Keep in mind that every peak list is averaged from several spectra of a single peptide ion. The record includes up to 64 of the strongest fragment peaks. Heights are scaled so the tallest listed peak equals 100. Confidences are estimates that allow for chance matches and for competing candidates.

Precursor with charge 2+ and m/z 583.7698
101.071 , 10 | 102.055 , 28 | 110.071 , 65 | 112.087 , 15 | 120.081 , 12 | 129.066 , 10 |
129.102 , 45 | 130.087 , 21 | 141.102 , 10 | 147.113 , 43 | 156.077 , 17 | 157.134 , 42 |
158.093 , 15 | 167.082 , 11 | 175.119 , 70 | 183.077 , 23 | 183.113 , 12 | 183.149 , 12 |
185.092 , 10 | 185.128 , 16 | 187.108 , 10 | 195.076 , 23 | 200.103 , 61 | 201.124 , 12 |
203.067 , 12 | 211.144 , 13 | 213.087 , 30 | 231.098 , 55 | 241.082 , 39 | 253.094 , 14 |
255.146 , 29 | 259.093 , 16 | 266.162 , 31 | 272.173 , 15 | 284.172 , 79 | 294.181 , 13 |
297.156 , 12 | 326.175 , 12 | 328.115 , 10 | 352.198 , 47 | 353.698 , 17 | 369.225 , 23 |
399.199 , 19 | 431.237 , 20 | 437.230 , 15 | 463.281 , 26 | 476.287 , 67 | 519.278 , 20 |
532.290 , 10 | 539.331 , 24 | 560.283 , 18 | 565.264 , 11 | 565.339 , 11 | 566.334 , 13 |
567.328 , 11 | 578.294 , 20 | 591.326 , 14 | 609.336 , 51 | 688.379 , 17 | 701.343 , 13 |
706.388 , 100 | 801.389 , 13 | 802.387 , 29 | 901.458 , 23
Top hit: EESDPPIDHK
How sure: almost certain
Share of listed intensity explained: 42% | Protein: Glucitol operon repressor (srlR, P15082) | Protein's organism: Escherichia coli | Residues whose order the peaks leave open: S3-D4, P6-I7
Annotation: y1 (147.11) | y2 (284.17) | y3 (399.20) | y5 (609.34) | y6 (706.39) | y6++ (353.70) | b2 (259.09) | y1-H2O (129.10) | y1-NH3 (130.09) | y2-H2O (266.16) | y5-H2O (591.33) | y6-H2O (688.38) | b2-H2O (241.08) | b3-H2O (328.12) | a1 (102.06) | a2 (231.10) | int(PID) (326.18) | int(PPIDH) (560.28) | Imm-H (110.07)

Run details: Material from Escherichia coli was analysed. MS/MS fragmentation: HCD.